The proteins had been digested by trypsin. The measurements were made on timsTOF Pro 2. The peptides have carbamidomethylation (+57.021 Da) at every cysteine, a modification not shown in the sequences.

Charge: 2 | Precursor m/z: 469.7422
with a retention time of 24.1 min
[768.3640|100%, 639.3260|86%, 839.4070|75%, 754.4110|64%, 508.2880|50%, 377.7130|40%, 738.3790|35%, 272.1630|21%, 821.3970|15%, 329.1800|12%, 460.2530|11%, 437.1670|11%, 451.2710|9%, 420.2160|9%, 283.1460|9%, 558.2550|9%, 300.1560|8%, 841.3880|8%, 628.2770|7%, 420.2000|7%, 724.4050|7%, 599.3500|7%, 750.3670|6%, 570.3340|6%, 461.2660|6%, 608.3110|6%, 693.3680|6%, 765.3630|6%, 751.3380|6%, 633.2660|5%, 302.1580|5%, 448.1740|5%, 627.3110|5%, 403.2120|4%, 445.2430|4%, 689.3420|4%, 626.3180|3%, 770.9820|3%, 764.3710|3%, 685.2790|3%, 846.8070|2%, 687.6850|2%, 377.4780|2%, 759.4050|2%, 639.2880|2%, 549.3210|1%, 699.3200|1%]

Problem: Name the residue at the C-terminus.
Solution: It is arginine (R).

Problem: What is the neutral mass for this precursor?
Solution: By the relation M = (m/z − 1.00728) × 2, M is 937.470 Da.

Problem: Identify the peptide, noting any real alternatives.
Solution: VAEMGYIR - secure, 99%

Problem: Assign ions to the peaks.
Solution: 451.27 -> y3, 508.29 -> y4, 639.33 -> y5, 768.36 -> y6, 839.41 -> y7, 420.20 -> y7^2+, 300.16 -> b3, 764.37 -> b7, 750.37 -> y6-18, 751.34 -> y6-17, 821.40 -> y7-18, 633.27 -> b6-18, 272.16 -> a3

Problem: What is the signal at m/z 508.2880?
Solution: The m/z 508.2880 peak is y4, meaning the last 4 residues (GYIR), charge 1+.